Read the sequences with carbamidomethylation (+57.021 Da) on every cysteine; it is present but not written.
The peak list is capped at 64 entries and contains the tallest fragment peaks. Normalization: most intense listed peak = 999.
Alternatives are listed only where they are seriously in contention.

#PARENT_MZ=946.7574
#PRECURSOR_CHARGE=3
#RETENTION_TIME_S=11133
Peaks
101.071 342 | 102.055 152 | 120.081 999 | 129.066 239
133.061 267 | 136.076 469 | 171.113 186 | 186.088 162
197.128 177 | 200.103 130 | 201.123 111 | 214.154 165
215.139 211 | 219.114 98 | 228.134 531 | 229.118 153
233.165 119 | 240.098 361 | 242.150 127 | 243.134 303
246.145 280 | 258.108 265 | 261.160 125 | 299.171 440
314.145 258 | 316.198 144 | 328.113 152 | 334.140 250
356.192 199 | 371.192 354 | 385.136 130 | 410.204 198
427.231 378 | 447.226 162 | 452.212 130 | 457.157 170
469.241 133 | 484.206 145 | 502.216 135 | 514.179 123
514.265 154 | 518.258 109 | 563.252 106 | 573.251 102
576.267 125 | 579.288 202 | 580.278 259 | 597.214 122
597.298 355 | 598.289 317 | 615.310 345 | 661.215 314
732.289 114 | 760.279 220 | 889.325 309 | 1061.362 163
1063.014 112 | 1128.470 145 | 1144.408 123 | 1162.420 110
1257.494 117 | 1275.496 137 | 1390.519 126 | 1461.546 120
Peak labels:
m/z 133.06: y2 +GG
m/z 246.15: y3 +I
m/z 228.13: b2 +IN
m/z 299.17: b3 +A
m/z 427.23: b4 +Q
m/z 514.27: b5 +S
m/z 615.31: b6 +T
m/z 1128.47: b11
m/z 356.19: y4-H2O
m/z 410.20: b4-NH3
m/z 597.30: b6-H2O
m/z 598.29: b6-NH3
m/z 1257.49: b12-H2O
m/z 314.15: int. NAQ
m/z 328.11: int. PDD
m/z 334.14: int. DAF
m/z 371.19: int. LEQ
m/z 447.23: int. IDAF
m/z 457.16: int. PDDE
m/z 514.18: int. PDDEG
m/z 518.26: int. FLEQ
m/z 661.22: int. PDDEGM[Oxidation]
m/z 101.07: imm. Q
m/z 102.06: imm. E
m/z 120.08: imm. F
Candidates:
- INAQSTPDDEGM[Oxidation]VEGDTIDAFLEQIGG (90%)
Modifications: oxidation on M12 | Formula: C118H184N30O49S | Mass error: -1.6 ppm | Bond coverage: 8 of 26 | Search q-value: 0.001 | Protein: Small ubiquitin-related modifier (D9Q98_005939, A0A9D4TXS7) | Organism: Chlorella vulgaris | Specificity: one end was not made by the enzyme | Order not fixed by the main ion series: I1-N2, P7-G11, M12-Q24

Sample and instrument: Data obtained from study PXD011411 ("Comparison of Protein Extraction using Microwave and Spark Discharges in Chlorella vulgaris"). The sample under study is from Chlorella vulgaris. Conditions of this sample: material: whole cells; treatment: spark discharge; extract: pellet; time: directly processed. Proteins were proteolysed with trypsin. Acquired on Q Exactive with HCD.